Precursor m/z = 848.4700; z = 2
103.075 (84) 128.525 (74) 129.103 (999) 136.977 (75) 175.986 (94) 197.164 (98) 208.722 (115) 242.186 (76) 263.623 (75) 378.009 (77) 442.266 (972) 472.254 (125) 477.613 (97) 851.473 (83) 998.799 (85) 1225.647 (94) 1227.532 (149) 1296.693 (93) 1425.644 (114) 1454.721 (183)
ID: LKSAADELQANLPPTK
Confidence: 90%
Competing matches: none
Mods: none; Molecular formula: C74H126N20O25; Error: +3.0 ppm; Share of listed intensity explained: 66%; Backbone bonds with an ion: 4 of 15; Organism: Homo sapiens; Neutral mass: 1694.925 Da; Residues the ladder does not order: L1-K2, S3-A4, D6-L12, P13-K16
Labelled peaks:
- 442.266: y4+
- 1225.647: y11+
- 1296.693: y12+
- 1454.721: y14+
- 242.186: b2+
- 129.103: y1-H2O+
- 851.473: y8-NH3+

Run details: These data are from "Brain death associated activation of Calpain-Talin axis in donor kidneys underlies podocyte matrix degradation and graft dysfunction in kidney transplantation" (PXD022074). Species sampled: Homo sapiens. Experimental condition: run type: fraction series; material: kidney cortex biopsy, pooled; fraction: gel slice 17. Protease used: trypsin. The mass spectrometer used for acquisition was Q Exactive HF.